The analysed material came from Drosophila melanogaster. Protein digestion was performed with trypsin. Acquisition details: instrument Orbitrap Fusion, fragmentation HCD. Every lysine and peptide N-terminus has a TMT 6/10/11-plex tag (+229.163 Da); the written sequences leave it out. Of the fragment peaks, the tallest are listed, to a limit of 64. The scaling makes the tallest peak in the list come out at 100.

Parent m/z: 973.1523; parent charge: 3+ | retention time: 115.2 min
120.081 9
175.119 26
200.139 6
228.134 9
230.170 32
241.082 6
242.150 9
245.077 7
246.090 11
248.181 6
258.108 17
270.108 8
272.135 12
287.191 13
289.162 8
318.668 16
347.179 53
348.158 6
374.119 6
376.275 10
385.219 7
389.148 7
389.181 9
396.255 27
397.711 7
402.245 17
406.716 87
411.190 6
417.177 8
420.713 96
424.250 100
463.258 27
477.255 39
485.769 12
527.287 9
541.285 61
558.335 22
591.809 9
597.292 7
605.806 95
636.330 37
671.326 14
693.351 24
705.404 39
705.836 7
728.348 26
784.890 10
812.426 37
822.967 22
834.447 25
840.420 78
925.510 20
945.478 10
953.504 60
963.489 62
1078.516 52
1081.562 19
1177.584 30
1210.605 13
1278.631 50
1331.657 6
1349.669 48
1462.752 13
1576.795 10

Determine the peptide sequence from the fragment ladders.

The precursor is at m/z 973.1523, its charge is 3+, and its neutral mass is 2916.435 Da.

y ions in order from the C-terminus, measured from water plus a proton (19.018):
y1 175.119: +156.101 = R
y2 289.162: +114.043 = N
y3 402.245: +113.083 = L/I
y 558.335: +156.090 = tentatively R, or G + V, order unknown
y 705.404: +147.069 = F
y 834.447: +129.043 = E
y 963.489: +129.042 = E
y 1078.516: +115.027 = D
y 1177.584: +99.068 = V
y 1278.631: +101.047 = T
y 1349.669: +71.038 = A
y 1462.752: +113.083 = L/I
y 1576.795: +114.043 = N
Going from the last y ion to the whole peptide (MH+): 1340.65 = residues left unassigned

The b series goes from the N-terminus, and its starting value is a proton (1.007):
b1 287.191: +286.184 = G with the terminal +229.16
b2 424.250: +137.059 = H
b4 636.330: +212.080 = tentatively D + P, order unknown
b5 693.351: +57.021 = G
b6 840.420: +147.069 = F
b7 953.504: +113.084 = L/I
b8 1081.562: +128.058 = Q
b9 1210.605: +129.043 = E

Given the precursor mass, the b ion at 1210.605 and the y ion at 1576.795 break bonds that are 131.05 apart: M

Result: GH[212.080 Da]GFLQEMNLATVDEEF[156.090 Da]LNR, incomplete where a mass is shown. Each L may be isoleucine.

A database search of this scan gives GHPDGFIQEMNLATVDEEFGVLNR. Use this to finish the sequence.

- PD: calculated 212.080, observed 212.080
- GV: calculated 156.090, observed 156.090
Calculated mass 2916.428 Da; observed 2916.435 Da.

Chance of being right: 99%
Explained peaks: 120.08 [Imm-F], 175.12 [y_1], 200.14 [int. NL-CO], 228.13 [int. NL], 230.17 [tag ion], 242.15 [int. IQ], 245.08 [int. DE], 246.09 [int. MN], 258.11 [int. QE], 270.11 [int. PDG], 272.14 [y_2-NH3], 287.19 [b_1], 289.16 [y_2], 318.67 [b_4²⁺], 347.18 [b_5²⁺], 374.12 [int. DEE], 385.22 [y_3-NH3], 389.15 [int. QEM], 396.26 [a_2], 402.25 [y_3], 417.18 [int. PDGF], 420.71 [b_6²⁺], 424.25 [b_2], 477.26 [b_7²⁺], 541.29 [b_8²⁺], 558.34 [y_5], 597.29 [b_9-NH3²⁺], 605.81 [b_9²⁺], 636.33 [b_4], 671.33 [b_10²⁺], 693.35 [b_5], 705.40 [y_6], 728.35 [b_11²⁺], 784.89 [b_12²⁺], 812.43 [a_6], 834.45 [y_7], 840.42 [b_6], 925.51 [a_7], 945.48 [y_8-H2O], 953.50 [b_7], 963.49 [y_8], 1078.52 [y_9], 1081.56 [b_8], 1177.58 [y_10], 1210.61 [b_9], 1278.63 [y_11], 1331.66 [y_12-H2O], 1349.67 [y_12], 1462.75 [y_13], 1576.80 [y_14]